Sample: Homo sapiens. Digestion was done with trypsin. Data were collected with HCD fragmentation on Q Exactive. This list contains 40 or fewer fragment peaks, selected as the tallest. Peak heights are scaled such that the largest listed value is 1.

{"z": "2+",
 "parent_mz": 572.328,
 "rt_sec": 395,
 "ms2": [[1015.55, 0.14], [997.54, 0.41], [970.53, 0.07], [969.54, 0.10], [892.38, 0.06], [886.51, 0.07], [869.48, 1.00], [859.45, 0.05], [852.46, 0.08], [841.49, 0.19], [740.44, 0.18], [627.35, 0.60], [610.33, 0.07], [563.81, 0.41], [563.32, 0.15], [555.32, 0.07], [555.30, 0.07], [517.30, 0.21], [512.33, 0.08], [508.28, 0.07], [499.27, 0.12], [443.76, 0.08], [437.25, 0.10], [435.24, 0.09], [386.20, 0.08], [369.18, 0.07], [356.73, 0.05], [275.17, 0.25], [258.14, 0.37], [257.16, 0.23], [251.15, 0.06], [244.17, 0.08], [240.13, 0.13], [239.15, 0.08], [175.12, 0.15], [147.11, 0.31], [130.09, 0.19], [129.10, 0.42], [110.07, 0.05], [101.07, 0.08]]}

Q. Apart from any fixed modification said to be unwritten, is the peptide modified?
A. No, nothing to report.

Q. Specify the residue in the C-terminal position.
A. Residue: lysine (K).

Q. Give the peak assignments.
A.
147.11,y(1) +K
275.17,y(2) +Q
517.30,y(4) +LE
859.45,y(7) +VQD
1015.55,y(8) +R
508.28,y(8)(2+)
512.33,b(4)
627.35,b(5) +D
740.44,b(6) +L
869.48,b(7) +E
435.24,b(7)(2+)
997.54,b(8) +Q
499.27,b(8)(2+)
129.10,y(1)-H2O
130.09,y(1)-NH3
257.16,y(2)-H2O
258.14,y(2)-NH3
386.20,y(3)-H2O
610.33,b(5)-NH3
852.46,b(7)-NH3
841.49,a(7)
969.54,a(8)
563.32,precursor-H2O(2+)
563.81,precursor-NH3(2+)
101.07,imm(Q)

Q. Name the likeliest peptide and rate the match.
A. KRVQDLEQK
ID confidence: very strong, 99%

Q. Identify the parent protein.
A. Signal transducer and activator of transcription 3 (STAT3, P40763), residues 153 to 161.